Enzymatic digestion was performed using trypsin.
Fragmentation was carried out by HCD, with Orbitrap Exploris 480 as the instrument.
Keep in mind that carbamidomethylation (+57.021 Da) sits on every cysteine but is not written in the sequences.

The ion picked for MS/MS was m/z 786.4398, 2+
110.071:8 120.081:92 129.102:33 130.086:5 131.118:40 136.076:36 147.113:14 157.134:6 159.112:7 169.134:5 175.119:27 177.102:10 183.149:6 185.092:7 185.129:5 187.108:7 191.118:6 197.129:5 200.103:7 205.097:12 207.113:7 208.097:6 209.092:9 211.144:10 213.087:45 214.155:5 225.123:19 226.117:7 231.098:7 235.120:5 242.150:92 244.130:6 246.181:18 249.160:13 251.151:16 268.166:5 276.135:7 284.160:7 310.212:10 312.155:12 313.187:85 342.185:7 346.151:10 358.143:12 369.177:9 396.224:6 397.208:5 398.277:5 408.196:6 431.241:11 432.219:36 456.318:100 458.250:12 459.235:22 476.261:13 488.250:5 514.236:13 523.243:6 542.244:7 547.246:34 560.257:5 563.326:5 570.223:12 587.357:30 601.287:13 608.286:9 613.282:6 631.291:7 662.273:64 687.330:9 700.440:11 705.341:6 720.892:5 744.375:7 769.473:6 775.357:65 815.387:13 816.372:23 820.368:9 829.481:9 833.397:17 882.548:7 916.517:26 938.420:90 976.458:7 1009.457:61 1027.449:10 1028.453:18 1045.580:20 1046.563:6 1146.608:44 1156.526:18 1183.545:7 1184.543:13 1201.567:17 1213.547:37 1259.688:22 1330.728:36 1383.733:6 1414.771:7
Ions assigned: 147.113 y_1, 246.181 y_2, 456.318 y_4, 587.357 y_5, 700.440 y_6, 829.481 y_7, 916.517 y_8, 1146.608 y_10, 1259.688 y_11, 1330.728 y_12, 242.150 b_2, 313.187 b_3, 129.102 y_1-H2O, 130.086 y_1-NH3, 720.892 y_13-H2O^2, 225.123 b_2-NH3, 214.155 a_2, 310.212 int(PIV), 342.185 int(IMP)
Sequences that fit:
* IQALTESEIMPIVK 99%
Modifications: none
Formula: C70H122N16O22S
Monoisotopic mass: 1570.8640 Da
Precursor mass error: +0.6 ppm
Backbone bonds with an ion: 10 of 13
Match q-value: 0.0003
Precursor neutral mass: 1570.865 Da
Residues whose order the peaks leave open: I1-Q2, T5-E6, P11-I12
Likely interfering peptide: QPHLPMEPDVGFAYIDDQER (3+, m/z 786.37): 175.119 y_1, 226.117 b_2, 432.219 y_3, 476.261 b_4, 547.246 y_4, 662.273 y_5, 775.357 y_6, 833.397 b_7, 938.420 y_7, 1009.457 y_8, 1156.526 y_9, 1201.567 b_11, 1213.547 y_10